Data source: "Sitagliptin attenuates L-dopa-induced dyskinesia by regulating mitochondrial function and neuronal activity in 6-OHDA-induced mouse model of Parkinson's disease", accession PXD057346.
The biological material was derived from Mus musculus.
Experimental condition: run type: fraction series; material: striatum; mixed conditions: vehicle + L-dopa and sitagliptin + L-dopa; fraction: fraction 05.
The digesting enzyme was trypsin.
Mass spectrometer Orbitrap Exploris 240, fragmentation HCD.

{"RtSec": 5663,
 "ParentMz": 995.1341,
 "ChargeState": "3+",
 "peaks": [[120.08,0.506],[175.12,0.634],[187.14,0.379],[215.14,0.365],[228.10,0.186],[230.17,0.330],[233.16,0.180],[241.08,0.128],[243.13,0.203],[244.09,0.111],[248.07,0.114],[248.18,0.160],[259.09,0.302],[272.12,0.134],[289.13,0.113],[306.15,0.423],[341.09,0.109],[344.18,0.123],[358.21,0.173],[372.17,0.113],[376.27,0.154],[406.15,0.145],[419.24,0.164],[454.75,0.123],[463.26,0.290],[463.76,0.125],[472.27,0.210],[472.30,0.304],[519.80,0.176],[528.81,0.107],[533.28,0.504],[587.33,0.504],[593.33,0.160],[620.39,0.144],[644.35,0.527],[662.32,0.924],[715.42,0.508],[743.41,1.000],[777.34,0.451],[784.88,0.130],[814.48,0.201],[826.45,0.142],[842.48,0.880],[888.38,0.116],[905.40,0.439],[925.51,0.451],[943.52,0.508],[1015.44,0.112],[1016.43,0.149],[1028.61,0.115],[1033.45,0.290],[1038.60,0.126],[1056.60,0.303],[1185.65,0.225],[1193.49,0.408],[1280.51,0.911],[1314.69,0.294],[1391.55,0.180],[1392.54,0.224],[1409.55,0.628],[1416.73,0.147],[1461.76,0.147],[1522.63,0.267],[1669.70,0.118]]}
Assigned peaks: 743.41 [b5+]; 662.32 [y5+]; 1280.51 [y10+]; 842.48 [b6+]; 175.12 [y1+]; 1409.55 [y11+]; 644.35 [b4+]; 715.42 [a5+]; 943.52 [b7+]; 120.08 [immonium F]; 533.28 [y4+]; 587.33 [b3+]; 777.34 [y6+]; 925.51 [b7-H2O+]; 905.40 [y7+]; 306.15 [y2+]; 1193.49 [y9+]; 187.14 [int(TI-CO)]; 215.14 [int(TI)]; 230.17 [cleaved tag]; 472.30 [b2+]; 1056.60 [b8+]; 259.09 [int(EE)]; 1314.69 [b10+]; 1033.45 [y8+]; 463.26 [b7-H2O++]; 1522.63 [y12+]; 1185.65 [b9+]; 1392.54 [y11-NH3+]; 472.27 [b7++]; 243.13 [int(IE)]; 814.48 [a6+]; 1391.55 [y11-H2O+]; 519.80 [b8-H2O++]; 419.24 [y3+]; 593.33 [b9++]; 1016.43 [y8-NH3+]; 1461.76 [b11+]; 406.15 [int(EEF)]; 272.12 [int(DGV)]; 241.08 [int(EE-H2O)]; 1038.60 [b8-H2O+]; 463.76 [b7-NH3++]; 344.18 [int(TIE)]; 1669.70 [y13+]; 888.38 [y7-NH3+]; 1028.61 [a8+]; 248.07 [int(SC(+57.02))]; 289.13 [y2-NH3+]; 372.17 [int(IEE)]; 1015.44 [y8-H2O+]; 244.09 [int(QD)]; 528.81 [b8++]
Top candidate: NK(+229.16)DGVVTIEEFIESC(+57.02)QQDENIMR, probability 98%
Mods: a TMT 6/10/11-plex tag on K2 and carbamidomethylation on C15 | Theoretical neutral mass: 2982.4266 Da | Precursor error: -15.4 ppm | Share of listed intensity explained: 91% | Cleavages seen: 21 of 22 | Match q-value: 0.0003 | Source protein: A-type potassium channel modulatory protein KCNIP2 (Kcnip2, Q9JJ69)